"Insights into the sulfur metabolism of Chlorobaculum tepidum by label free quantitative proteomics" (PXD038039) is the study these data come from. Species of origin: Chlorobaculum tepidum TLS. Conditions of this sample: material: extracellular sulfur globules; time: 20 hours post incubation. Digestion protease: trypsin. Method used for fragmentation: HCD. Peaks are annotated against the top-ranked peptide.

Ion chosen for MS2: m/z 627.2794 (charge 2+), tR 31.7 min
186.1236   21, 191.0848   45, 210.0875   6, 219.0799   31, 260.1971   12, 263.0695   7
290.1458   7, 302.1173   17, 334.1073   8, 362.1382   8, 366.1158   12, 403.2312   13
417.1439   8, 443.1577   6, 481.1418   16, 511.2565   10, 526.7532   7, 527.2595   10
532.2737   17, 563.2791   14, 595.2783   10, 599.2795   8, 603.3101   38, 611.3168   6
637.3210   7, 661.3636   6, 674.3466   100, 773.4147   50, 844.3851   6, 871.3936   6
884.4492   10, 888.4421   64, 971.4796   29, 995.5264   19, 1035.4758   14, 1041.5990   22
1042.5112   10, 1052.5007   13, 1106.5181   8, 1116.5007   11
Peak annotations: a2 (191.08); b2 (219.08); int M[Oxidation]D (263.07); y2 (290.15); b3-CH4SO (302.12); int AM[Oxidation]D (334.11); int M[Oxidation]DV (362.14); b3 (366.12); y3 (403.23); b4-CH4SO (417.14); b4 (481.14); y4 (532.27); p-CH4SO^2 (595.28); y5 (603.31); y6 (674.35); y7 (773.41); y8 (888.44); y9-CH4SO (971.48); y9 (1035.48); y10-CH4SO (1042.51); y10 (1106.52)
Putative IDs:
#1 M[Oxidation]AM[Oxidation]DVAAELDR	very high
Calculated monoisotopic mass: 1252.5428 Da
Share of listed intensity explained: 72%
Bonds covered: 9 of 10
Taxon: Chlorobaculum tepidum
Measured neutral mass: 1252.544 Da
Residues whose order the peaks leave open: D10-R11